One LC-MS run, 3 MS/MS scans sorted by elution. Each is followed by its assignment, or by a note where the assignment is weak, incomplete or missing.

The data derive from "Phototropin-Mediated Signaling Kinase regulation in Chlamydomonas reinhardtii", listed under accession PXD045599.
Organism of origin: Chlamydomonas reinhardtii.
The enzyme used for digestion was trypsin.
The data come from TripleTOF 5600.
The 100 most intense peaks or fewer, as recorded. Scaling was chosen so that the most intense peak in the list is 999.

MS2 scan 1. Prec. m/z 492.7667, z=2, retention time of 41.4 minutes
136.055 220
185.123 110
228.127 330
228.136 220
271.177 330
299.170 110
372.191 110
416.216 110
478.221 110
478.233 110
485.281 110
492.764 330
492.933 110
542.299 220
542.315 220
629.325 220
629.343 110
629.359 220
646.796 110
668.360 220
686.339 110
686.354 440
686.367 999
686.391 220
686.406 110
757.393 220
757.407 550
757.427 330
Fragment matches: 228.136 is b3+, 271.177 is a4+, 299.170 is b4+, 485.281 is y5+, 492.764 is parent++, 542.299 is y6+, 686.354 is y8+, 757.393 is y9+
Call: GGLAGSGPGGVR, probability 90%
Mods: none
Matched intensity: 30%
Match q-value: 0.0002

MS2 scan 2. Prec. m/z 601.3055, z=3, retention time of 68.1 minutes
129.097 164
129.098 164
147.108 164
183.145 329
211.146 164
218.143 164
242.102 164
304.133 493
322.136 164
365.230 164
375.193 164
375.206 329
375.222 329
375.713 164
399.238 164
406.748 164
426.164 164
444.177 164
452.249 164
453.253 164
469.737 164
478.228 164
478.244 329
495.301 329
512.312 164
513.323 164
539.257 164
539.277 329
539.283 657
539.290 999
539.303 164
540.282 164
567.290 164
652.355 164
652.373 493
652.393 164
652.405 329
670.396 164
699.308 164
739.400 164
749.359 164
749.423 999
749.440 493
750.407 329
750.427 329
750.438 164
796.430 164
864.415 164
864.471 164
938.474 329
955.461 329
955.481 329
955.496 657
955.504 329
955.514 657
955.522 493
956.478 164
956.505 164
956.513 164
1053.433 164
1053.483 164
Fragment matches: 375.222 is y7++, 452.249 is y4+, 478.244 is b10-H3PO4++, 495.301 is b5-NH3+, 512.312 is b5+, 539.283 is y5+, 540.282 is y5+ iso1, 652.373 is y6+, 670.396 is b7+, 739.400 is b8-H3PO4+, 749.423 is y7+, 750.427 is y7+ iso1, 955.481 is b10-H3PO4+, 1053.483 is b10+
Call: KAQLASAS(ph)TDPLSSFAK, probability 55% or KAQLASAST(ph)DPLSSFAK, probability 25% or KAQLAS(ph)ASTDPLSSFAK, probability 10%
Localization is not certain.

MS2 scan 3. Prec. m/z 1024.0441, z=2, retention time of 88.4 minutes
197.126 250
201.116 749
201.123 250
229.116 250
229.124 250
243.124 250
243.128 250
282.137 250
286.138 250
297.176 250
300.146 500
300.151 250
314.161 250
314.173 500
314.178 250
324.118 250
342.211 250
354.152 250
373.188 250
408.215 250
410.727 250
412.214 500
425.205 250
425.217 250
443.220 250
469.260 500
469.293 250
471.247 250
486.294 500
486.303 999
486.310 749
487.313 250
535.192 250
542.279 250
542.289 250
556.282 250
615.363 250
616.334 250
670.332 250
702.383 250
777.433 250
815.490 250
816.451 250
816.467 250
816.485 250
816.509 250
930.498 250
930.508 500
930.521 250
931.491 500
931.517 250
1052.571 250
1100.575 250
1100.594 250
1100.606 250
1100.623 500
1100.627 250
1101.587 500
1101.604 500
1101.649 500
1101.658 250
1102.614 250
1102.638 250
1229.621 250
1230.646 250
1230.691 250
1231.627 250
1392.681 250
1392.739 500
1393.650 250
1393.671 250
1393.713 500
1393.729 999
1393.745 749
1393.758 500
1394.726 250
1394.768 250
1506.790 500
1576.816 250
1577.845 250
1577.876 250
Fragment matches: 201.123 is a2+, 229.116 is b2+, 471.247 is b4+, 486.303 is y4+, 542.279 is b5+, 542.289 is y10-NH3++, 702.383 is y6+, 930.498 is y8+, 1100.594 is y10+, 1229.621 is y11+, 1392.681 is y12+, 1576.816 is y14+
Call: VEIEALYEGIDLSEPLTR, probability 90%
Mods: none
Matched intensity: 14%
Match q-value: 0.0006